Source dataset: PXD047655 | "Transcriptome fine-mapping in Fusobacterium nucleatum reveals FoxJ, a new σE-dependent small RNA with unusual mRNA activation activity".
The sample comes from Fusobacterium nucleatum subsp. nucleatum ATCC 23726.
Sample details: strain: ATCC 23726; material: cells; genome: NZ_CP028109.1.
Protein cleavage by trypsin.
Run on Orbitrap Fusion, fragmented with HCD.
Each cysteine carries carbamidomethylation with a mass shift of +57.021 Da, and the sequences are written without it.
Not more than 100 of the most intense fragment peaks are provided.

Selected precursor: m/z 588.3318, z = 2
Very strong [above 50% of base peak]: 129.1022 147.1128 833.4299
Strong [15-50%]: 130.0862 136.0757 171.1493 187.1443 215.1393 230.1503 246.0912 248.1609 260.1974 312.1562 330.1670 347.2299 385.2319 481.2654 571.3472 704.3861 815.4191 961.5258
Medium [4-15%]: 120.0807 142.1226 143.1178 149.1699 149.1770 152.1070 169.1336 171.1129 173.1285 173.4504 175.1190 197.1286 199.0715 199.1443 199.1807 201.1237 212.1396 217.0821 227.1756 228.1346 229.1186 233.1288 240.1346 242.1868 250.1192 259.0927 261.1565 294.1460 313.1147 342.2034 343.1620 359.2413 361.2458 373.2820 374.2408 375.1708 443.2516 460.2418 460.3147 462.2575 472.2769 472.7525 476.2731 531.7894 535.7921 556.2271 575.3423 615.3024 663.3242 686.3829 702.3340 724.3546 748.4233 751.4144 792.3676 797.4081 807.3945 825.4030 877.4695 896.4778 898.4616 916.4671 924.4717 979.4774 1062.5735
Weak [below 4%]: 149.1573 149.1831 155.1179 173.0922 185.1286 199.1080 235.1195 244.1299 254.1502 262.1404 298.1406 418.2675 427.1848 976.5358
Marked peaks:
- y1-H2O, 129.10
- y1-NH3, 130.09
- y1, 147.11
- a2, 187.14
- b2-H2O, 197.13
- b2, 215.14
- y2-H2O, 242.19
- y2, 260.20
- y3, 347.23
- y4, 462.26
- b4, 472.28
- y8-NH3^2, 472.75
- y8^2, 481.27
- y9^2, 531.79
- y5, 575.34
- y6, 704.39
- y7-H2O, 815.42
- y7, 833.43
- b8-H2O, 898.46
- b8, 916.47
- y8, 961.53
- y9, 1062.57
Plausible peptides:
  LTKEELDSIK (confidence 0.99)
Monoisotopic mass: 1174.6445 Da
Mass error: +3.8 ppm
Protein match: Lipoprotein (HMPREF0397_0201, D5RAG6)
Protein positions: 74-83
Taxon: Fusobacterium nucleatum
Order taken from the database: none